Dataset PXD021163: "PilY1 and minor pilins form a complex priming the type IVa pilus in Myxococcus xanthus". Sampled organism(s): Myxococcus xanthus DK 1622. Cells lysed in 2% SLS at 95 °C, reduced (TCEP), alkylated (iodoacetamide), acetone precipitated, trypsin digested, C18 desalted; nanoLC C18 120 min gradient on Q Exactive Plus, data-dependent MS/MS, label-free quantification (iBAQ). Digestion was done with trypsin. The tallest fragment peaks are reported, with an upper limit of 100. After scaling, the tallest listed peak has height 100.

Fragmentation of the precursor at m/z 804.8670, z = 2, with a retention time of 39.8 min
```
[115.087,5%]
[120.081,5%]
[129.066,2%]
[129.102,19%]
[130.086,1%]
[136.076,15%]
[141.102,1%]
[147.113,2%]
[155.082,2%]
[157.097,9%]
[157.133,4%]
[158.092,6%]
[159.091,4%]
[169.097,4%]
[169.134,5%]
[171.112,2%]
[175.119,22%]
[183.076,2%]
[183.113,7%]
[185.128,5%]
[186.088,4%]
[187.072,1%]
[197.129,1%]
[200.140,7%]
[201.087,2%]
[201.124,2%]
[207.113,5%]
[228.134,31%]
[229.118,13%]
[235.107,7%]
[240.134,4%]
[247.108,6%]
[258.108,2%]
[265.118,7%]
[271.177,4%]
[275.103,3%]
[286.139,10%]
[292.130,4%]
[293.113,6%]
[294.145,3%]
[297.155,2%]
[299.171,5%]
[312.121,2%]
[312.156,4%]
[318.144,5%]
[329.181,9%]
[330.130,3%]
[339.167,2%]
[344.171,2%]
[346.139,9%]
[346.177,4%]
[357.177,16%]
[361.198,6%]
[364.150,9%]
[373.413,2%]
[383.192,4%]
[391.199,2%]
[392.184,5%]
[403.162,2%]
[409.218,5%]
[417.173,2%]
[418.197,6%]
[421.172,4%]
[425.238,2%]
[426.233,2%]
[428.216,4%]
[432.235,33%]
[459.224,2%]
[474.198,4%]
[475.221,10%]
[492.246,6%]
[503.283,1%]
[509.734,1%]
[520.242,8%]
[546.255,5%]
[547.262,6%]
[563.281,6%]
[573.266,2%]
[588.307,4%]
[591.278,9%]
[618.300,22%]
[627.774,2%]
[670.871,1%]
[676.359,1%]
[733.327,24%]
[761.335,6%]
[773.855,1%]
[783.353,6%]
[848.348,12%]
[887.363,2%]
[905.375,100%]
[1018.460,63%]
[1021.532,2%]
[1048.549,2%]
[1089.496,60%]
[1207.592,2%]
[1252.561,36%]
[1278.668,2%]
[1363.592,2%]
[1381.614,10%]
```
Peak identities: b(2) 129.066, int GV-CO 129.102, Imm-Y 136.076, int GV 157.097, int AL-CO 157.133, y(1)-NH3 158.092, Imm-W 159.091, int LG 171.112, y(1) 175.119, int AL 185.128, int DA 187.072, a(3) 200.140, int VE-CO 201.124, int YA-CO 207.113, b(3) 228.134, int VE 229.118, int YA 235.107, int ADA 258.108, int EY-CO 265.118, int EY-H2O 275.103, int GVE 286.139, int EY 293.113, a(4) 329.181, b(4)-H2O 339.167, y(2)-NH3 344.171, int EYA-H2O 346.139, b(4) 357.177, y(2) 361.198, int EYA 364.150, int VEY 392.184, y(3) 432.235, a(5) 492.246, y(9)²⁺ 509.734, b(5) 520.242, y(4) 547.262, a(6) 563.281, b(6)-H2O 573.266, b(6) 591.278, y(5) 618.300, y(6) 733.327, y(7) 848.348, y(8)-H2O 887.363, y(8) 905.375, y(9) 1018.460, y(10) 1089.496, y(11) 1252.561, y(12)-H2O 1363.592, y(12) 1381.614
Shortlist:
#1 AGVEYALGDDADAWR 0.99
Formula: C70H101N19O25
Monoisotopic mass: 1607.7216 Da
Mass error: -1.3 ppm
Share of listed intensity explained: 79%
Source protein: TonB-dependent receptor (MXAN_7331, Q1CVX9)
Residues: 560-574
Species: Myxococcus xanthus
Observed mass: 1607.719 Da
Stretches of unproven order: A1-G2